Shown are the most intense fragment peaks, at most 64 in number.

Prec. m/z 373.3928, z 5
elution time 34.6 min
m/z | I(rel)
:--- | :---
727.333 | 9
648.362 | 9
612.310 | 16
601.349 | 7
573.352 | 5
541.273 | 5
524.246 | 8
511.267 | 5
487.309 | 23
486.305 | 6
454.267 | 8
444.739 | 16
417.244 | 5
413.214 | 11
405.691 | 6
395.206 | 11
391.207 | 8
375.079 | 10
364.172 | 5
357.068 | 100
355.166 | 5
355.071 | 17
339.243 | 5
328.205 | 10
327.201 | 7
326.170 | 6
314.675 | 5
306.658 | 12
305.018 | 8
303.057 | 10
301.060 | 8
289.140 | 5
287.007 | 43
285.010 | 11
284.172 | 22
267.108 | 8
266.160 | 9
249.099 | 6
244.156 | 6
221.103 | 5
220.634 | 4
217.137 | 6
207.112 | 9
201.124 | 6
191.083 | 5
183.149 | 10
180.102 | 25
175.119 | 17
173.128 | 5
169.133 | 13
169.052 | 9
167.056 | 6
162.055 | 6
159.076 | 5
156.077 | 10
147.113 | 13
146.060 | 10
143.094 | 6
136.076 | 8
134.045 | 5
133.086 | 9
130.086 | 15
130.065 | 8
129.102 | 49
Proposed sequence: LM(ox)SFRPIKM(ox)DAQEHK
Confidence: 98%
Formula: C80H131N23O24S2; Calculated mass: 1861.9179 Da; Cleavages seen: 7 of 14; Protein's organism: Homo sapiens; Measured neutral mass: 1861.928 Da; Residues the ladder does not order: L1-R5, P6-M9
Identified fragments: {"y1-H2O": 129.102, "y1-NH3": 130.086, "y1": 147.113, "y3++": 207.112, "y2-H2O": 266.160, "y2": 284.172, "y5++": 306.658, "b5++": 326.170, "y6-H2O++": 355.166, "y6++": 364.172, "y3-H2O": 395.206, "y3": 413.214, "y4-NH3": 524.246, "y4": 541.273, "y5": 612.310, "y6": 727.333}

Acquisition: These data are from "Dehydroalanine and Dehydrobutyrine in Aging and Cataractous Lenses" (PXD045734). Sample origin: Homo sapiens. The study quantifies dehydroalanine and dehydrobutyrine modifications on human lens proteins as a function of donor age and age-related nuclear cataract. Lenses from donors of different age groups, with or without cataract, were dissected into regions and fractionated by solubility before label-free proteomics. The sample: material: lens fiber cells; extract: urea-soluble fraction; lens region: inner nucleus. Digest: trypsin. Instrument: Q Exactive; fragmentation: HCD.